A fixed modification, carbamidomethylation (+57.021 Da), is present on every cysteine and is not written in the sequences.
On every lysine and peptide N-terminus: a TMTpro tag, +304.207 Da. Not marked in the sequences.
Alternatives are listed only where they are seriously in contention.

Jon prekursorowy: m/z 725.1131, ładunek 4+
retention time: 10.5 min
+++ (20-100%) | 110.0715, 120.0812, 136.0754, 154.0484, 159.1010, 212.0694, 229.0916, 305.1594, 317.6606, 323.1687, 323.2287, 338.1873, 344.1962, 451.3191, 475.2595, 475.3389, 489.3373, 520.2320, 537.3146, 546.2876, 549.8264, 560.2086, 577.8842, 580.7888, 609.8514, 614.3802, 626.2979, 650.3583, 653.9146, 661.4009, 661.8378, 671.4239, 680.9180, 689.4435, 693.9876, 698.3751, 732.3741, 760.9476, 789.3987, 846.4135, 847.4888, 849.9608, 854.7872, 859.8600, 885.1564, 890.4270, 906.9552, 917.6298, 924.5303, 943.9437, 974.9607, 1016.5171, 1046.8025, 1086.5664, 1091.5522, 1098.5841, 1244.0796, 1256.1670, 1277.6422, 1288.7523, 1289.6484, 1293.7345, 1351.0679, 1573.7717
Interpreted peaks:
m/z 110.0715: imm H
m/z 120.0812: imm F
m/z 136.0754: imm Y
m/z 451.3191: y1
m/z 475.2595: y5^2+
m/z 546.2876: b6^2+
m/z 614.3802: y2
m/z 626.2979: b7^2+
m/z 732.3741: b9^2+
m/z 789.3987: b10^2+
m/z 846.4135: b11^2+
m/z 974.9607: b13^2+
m/z 1091.5522: b6
Best match: SWHNVYCVINNQEMGFYK - 90%
Modified residues: only the fixed ones
Monoisotopic mass: 2896.4286 Da
Error: -1.8 ppm
Intensity explained: 24%
Bonds covered: 8 of 17
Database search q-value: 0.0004
Source protein: Spectrin beta chain, non-erythrocytic 1 (SPTBN1, Q01082)
Order not fixed by the main ion series: S1-Y6, V8-I9, Q12-E13, M14-F16

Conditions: Sample source (organism): Homo sapiens. Recorded for this sample: run type: fraction series; material: spinal cord tissue; extract: high-pH reversed-phase peptide fraction; fraction: 28. The proteins underwent trypsin digestion. Instrument = Orbitrap Astral; fragmentation = HCD.